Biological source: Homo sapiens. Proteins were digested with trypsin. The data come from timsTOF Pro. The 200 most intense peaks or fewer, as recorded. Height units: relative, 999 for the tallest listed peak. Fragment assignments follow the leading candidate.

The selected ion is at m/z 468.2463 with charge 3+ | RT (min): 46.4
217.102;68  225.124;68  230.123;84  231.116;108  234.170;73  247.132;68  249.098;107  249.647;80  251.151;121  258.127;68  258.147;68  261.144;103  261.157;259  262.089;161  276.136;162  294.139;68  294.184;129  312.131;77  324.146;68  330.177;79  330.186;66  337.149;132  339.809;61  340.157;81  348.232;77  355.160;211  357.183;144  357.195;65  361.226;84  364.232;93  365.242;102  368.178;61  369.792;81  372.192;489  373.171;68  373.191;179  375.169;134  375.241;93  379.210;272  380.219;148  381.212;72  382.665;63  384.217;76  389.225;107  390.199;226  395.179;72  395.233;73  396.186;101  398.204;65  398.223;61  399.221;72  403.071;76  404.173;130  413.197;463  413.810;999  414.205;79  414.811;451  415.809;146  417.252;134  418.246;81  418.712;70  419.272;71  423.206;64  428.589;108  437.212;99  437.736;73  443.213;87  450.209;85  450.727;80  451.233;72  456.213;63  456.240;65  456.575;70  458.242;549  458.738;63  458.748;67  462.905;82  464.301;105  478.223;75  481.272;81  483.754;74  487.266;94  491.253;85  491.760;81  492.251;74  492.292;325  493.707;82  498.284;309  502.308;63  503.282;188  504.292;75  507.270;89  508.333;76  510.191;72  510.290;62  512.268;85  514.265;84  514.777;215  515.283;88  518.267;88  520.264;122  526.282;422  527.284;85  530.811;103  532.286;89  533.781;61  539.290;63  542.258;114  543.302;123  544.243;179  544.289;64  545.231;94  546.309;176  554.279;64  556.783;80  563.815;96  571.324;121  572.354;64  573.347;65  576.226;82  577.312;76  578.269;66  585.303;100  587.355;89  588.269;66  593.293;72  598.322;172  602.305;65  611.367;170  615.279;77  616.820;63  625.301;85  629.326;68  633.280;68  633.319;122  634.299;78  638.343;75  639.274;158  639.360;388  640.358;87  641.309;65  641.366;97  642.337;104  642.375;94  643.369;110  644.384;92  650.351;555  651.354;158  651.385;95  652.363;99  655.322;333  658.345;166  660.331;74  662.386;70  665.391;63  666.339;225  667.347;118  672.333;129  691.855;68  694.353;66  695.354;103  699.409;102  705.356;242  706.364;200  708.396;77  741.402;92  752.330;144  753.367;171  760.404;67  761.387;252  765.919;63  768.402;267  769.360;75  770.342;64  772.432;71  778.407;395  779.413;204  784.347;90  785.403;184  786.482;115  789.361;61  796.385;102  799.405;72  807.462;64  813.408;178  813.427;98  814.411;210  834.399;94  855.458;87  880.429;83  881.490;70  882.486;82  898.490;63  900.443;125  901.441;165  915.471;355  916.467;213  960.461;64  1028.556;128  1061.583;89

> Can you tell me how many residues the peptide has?
11 residues long.

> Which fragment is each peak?
y2 +NK (261.157), y3 +E (390.199), y4 +I (503.282), y5 +F (650.351), y6 +Q (778.407), y7 +H (915.471), y7^2 (458.242), y8 +L (1028.556), y8^2 (514.777), y9^2 +L (571.324), y10^2 +C(pam) (658.345), b2 +SC(pam) (262.089), b3 +L (375.169), b5 +LH (625.301), b6 +Q (753.367), b7 +F (900.443), b7^2 (450.727), b8^2 +I (507.270), y3-H2O (372.192), y3-NH3 (373.171), y5-NH3 (633.319), y6-H2O (760.404), y6-NH3 (761.387), b6-H2O^2 (368.178), LHQ internal (379.210), HQF internal (413.197), LLHQ internal (492.292), LHQF internal (526.282), y3-H2O+i (373.191), b7^2+i (451.233), y7^2+i (458.748), y8^2+i (515.283), LHQF internal+i (527.284), y5+i (651.354), y5+2i (652.363), y6+i (779.413), y7+i (916.467)

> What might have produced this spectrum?
SC(pam)LLHQFIENK
Match confidence: secure, 99%

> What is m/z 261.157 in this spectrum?
The ion y2 accounts for m/z 261.157: the last 2 residues (NK), charge 1+.

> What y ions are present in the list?
y2, y3, y4, y5, y6, y7, y8, y9 and y10.

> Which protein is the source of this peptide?
Ras-related protein Rab-4B (RAB4B, P61018), residues 22 to 32.